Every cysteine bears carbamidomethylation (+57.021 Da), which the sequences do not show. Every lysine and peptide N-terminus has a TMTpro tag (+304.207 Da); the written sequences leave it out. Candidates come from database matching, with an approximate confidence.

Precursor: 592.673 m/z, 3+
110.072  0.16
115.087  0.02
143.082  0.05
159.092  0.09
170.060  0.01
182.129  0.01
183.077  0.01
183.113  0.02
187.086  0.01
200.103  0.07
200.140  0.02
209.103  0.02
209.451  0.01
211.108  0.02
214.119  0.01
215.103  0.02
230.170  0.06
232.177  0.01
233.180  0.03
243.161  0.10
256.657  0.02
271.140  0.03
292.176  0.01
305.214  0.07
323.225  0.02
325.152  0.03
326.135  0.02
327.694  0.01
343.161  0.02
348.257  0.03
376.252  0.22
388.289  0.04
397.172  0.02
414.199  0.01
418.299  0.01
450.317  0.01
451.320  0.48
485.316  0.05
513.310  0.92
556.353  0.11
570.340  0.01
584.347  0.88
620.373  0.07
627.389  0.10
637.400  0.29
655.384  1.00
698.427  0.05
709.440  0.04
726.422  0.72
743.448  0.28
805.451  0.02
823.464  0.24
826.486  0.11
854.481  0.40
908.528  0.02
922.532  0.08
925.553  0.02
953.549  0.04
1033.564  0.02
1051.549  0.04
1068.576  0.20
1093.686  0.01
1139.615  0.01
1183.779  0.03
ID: AHAAAQVDAWK - very strong
Chemical formula: C68[13C]14H128N18[15N]4O21 | Explained intensity: 88% | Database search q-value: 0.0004 | Source protein: Acyl-coenzyme A thioesterase 1-like (LOC103063836, A0A9F2WIP3) | Precursor neutral mass: 1774.997 Da
Fragment matches: [(451.320, "y1"), (637.400, "y2"), (823.464, "y4"), (922.532, "y5"), (376.252, "b1"), (513.310, "b2"), (584.347, "b3"), (655.384, "b4"), (726.422, "b5"), (854.481, "b6"), (953.549, "b7"), (1068.576, "b8"), (1139.615, "b9"), (620.373, "y2-NH3"), (805.451, "y4-H2O"), (1033.564, "y6-NH3"), (1051.549, "b8-NH3"), (348.257, "a1"), (485.316, "a2"), (556.353, "a3"), (627.389, "a4"), (698.427, "a5"), (826.486, "a6"), (925.553, "a7"), (115.087, "internal AA-CO"), (143.082, "internal AA"), (200.103, "internal AQ"), (209.103, "internal HA"), (214.119, "internal AAA"), (215.103, "internal VD"), (271.140, "internal AAQ"), (343.161, "internal QVD"), (414.199, "internal AQVD"), (110.072, "immonium H"), (159.092, "immonium W"), (305.214, "tag ion")]

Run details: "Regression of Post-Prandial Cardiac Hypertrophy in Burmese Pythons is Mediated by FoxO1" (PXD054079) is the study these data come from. Sampled organism(s): Python bivittatus. Sample conditions: material: heart ventricle tissue; mixed: pooled feeding timepoints (TMT multiplex). Proteolysis was carried out with trypsin. The experiment used Q Exactive HF-X as its mass spectrometer. Fragments with a clear isotope pattern were recalculated as singly charged ions.